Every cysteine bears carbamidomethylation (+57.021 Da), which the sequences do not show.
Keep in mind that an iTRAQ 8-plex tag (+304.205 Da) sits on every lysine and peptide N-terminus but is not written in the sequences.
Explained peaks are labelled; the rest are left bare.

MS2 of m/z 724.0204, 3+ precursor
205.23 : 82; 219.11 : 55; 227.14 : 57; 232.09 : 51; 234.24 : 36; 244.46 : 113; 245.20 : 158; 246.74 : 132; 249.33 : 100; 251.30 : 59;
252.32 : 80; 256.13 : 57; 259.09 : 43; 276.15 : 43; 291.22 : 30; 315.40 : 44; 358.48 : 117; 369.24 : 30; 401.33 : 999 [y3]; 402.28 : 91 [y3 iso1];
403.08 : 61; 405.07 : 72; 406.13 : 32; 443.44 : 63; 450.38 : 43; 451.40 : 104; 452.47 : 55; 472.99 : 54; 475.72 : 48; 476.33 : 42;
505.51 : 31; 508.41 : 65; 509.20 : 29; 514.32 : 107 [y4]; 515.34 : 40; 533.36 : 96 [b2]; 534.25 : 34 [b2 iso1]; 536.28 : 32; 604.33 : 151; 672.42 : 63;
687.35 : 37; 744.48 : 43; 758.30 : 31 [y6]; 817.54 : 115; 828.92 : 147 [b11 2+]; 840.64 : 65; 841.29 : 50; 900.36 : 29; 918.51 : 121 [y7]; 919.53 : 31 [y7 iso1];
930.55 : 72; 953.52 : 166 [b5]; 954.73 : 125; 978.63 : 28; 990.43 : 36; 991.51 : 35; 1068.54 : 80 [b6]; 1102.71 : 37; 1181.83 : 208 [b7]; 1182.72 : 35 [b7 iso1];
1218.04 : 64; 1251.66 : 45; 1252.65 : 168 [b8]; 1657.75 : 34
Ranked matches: {"EVCFIDIACDEIPER": "almost certain"}
PTMs: only the fixed ones
Formula: C86[13C]7H148N23[15N]O31S2
Monoisotopic mass: 2169.0389 Da
Error: +0.2 ppm
Explained intensity: 43%
Backbone bonds with an ion: 8 of 14
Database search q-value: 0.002
Protein: Phosphatidylinositol transfer protein, cytoplasmic 1 (Pitpnc1, A0A8I6A182)
Order not shown by the fragments: E1-V2, C3-I5, D10-E11, P13-R15

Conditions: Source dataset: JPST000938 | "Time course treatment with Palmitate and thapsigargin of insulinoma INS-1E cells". The sample under study is from Rattus rattus. Conditions of this sample: material: INS-1E insulinoma cells; strain: INS-1E. Proteins were subjected to digestion with trypsin. Acquisition details: instrument LTQ Orbitrap Velos, fragmentation CID. Expect fragment mass errors of up to 0.5 m/z.